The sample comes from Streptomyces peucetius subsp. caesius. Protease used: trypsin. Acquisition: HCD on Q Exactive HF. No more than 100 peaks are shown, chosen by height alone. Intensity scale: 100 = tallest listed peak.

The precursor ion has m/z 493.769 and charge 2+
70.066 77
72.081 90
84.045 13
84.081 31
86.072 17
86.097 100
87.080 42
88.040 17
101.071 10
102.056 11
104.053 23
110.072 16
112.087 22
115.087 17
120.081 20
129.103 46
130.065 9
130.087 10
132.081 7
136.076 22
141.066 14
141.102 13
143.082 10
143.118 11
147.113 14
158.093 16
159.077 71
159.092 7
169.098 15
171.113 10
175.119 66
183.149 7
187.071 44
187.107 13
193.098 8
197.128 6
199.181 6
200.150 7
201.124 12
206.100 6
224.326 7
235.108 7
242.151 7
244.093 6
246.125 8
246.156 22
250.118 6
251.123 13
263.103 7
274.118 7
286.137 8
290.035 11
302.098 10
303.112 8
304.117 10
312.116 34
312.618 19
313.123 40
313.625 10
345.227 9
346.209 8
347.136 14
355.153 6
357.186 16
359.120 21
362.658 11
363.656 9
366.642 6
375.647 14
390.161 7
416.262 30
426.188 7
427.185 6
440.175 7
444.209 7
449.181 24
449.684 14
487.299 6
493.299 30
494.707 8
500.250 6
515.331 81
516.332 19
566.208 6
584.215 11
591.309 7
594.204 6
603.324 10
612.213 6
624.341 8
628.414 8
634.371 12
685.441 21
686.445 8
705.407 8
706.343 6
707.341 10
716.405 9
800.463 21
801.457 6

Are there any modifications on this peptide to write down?
No, none.

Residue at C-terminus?
R, arginine.

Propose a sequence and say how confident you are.
DADGIVAAVR
How sure: very high, 99%
Also possible: none found

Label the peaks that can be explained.
Imm-L/I at 86.097; Imm-V at 72.081; y5 at 515.331; a2 at 159.077; y1 at 175.119; b2 at 187.071; y4 at 416.262; Imm-R-17 at 112.087; y7 at 685.441; b4 at 359.120; y8 at 800.463; y5 isotope at 516.332; a1 at 88.040; y1-17 at 158.093; b3 at 302.098; y3 at 345.227; y7 isotope at 686.445; y6 at 628.414; VAA internal at 242.151; ADG internal at 244.093